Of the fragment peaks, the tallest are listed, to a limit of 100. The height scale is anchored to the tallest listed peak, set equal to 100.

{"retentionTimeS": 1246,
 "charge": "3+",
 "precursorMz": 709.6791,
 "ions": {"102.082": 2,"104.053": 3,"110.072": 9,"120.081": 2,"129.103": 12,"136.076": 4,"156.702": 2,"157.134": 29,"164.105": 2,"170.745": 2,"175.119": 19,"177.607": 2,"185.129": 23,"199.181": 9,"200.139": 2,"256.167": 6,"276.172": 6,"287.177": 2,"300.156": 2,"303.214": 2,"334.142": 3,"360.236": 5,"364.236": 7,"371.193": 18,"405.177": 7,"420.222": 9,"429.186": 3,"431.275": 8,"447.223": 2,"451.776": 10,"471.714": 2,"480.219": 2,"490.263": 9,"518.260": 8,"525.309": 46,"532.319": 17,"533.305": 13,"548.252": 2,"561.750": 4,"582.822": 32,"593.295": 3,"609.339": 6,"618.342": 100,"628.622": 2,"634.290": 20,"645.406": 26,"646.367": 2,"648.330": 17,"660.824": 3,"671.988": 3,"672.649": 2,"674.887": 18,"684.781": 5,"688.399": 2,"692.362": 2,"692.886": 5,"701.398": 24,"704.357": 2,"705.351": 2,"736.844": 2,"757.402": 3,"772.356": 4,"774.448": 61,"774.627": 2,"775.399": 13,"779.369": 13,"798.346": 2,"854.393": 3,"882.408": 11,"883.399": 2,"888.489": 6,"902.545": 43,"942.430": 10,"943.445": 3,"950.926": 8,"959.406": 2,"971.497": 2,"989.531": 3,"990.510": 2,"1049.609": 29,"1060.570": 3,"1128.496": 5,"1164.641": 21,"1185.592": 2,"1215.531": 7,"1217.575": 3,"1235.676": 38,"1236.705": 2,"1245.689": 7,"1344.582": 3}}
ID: LIHGYAKESGEYMDLSTGR
Confidence in the match: about even, 50%
Competing matches: IIHGYAKESGEYMDLSTGR [about even, 50%]
These differ only by I and L, which have the same mass.
Explained peaks (best match): 104.05 immonium M | 110.07 immonium H | 136.08 immonium Y | 175.12 y1 | 199.18 a2 | 364.24 b3 | 420.22 y4 | 471.71 y8(2+) | 533.31 y5 | 593.30 b11(2+) | 634.29 y17(3+) | 648.33 y6 | 736.84 y13(2+) | 772.36 y14(2+) | 779.37 y7 | 854.39 b15(2+) | 882.41 y16(2+) | 942.43 y8 | 950.93 y17(2+) | 1128.50 y10 | 1185.59 b11 | 1215.53 y11 | 1344.58 y12
Probably co-isolated: AIADFKELTAGKR, charge 2, m/z 710.40; its peaks: 185.13 b2 | 256.17 b3 | 303.21 y2 | 360.24 y3 | 371.19 b4 | 431.28 y4 | 518.26 b5 | 532.32 y5 | 645.41 y6 | 774.45 y7 | 775.40 b7 | 902.55 y8 | 989.53 b9 | 1049.61 y9 | 1060.57 b10 | 1164.64 y10 | 1235.68 y11 | 1245.69 b12

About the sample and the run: The study covers Nitratidesulfovibrio vulgaris str. Hildenborough and Methanococcus maripaludis S2. Sample conditions: treatment: monoculture; material: whole cells; medium: CCMA medium, anaerobic, 37 °C; time: stationary phase. Peptides were produced with trypsin as the protease. Tandem mass spectra were obtained on Orbitrap Exploris 480 by means of HCD fragmentation.